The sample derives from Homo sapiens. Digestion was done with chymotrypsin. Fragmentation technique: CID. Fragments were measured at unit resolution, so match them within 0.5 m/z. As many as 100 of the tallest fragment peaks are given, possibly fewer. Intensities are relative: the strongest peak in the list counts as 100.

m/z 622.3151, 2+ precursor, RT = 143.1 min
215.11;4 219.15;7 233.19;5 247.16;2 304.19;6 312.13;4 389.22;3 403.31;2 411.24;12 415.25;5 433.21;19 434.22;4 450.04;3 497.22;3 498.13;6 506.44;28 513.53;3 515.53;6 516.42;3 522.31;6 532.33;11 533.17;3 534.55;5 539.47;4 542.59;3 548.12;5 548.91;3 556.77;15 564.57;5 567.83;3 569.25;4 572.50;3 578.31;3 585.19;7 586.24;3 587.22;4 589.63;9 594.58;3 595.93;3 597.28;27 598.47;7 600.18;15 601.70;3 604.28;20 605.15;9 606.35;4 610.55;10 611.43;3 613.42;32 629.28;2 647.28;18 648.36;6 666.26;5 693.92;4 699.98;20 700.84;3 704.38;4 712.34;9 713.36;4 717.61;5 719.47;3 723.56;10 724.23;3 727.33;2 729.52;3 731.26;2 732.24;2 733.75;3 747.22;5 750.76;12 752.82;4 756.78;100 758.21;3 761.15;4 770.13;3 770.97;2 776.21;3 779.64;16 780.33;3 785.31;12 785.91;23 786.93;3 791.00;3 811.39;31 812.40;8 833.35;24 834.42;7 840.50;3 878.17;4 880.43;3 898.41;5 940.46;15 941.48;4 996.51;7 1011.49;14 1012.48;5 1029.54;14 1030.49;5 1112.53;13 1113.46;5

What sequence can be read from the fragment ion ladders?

Neutral precursor mass: 1242.616 Da, from m/z 622.3151 at charge 2+.

y ions read from the C-terminal end; the starting point is water plus a proton (19.018):
y2 233.19: +214.17 = a gap that could be D + V, or L/I + T
y3 304.19: +71.00 = A
y4 433.21: +129.02 = E
y5 532.33: +99.12 = V
y6 647.28: +114.95 = D
y7 833.35: +186.07 = W
y9 1029.54: +196.19 = a gap that could be P + V
Mass difference, last y ion to MH+: 214.08 = a gap that could be D + V, or L/I + T

b ions: N-terminus first, starting mass one proton (1.007):
b 312.13: +311.12 = an unresolved gap
b 411.24: +99.11 = V
b 597.28: +186.04 = W
b 712.34: +115.06 = D
b 811.39: +99.05 = V
b 940.46: +129.07 = E
b 1011.49: +71.03 = A
b 1112.53: +101.04 = T
Difference between MH+ less water and the last b ion: 113.08 = L/I

Joining the ladders at b 312.13 and y 1029.54: 97.04 = P

That gives [gap 214.08]PVWDVEATL; these steps do not settle the rest. Mass does not tell L from I, so L stands for either.

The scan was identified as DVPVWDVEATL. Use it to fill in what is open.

- DV: calculated 214.095, observed 214.08
Total: 1242.613 Da calculated, 1242.616 Da from the precursor.

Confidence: almost certain, 99%
Explained peaks: y2+ 233.19, y3+ 304.19, b3+ 312.13, b4+ 411.24, y4-H2O+ 415.25, y4+ 433.21, y4+ isotope 434.22, y5+ 532.33, y5+ isotope 533.17, b5+ 597.28, b5+ isotope 598.47, precursor-H2O++ 613.42, y6-H2O+ 629.28, y6+ 647.28, y6+ isotope 648.36, b6+ 712.34, b6+ isotope 713.36, b7+ 811.39, b7+ isotope 812.40, y7+ 833.35, y7+ isotope 834.42, b8+ 940.46, b8+ isotope 941.48, b9+ 1011.49, b9+ isotope 1012.48, y9+ 1029.54, y9+ isotope 1030.49, b10+ 1112.53, b10+ isotope 1113.46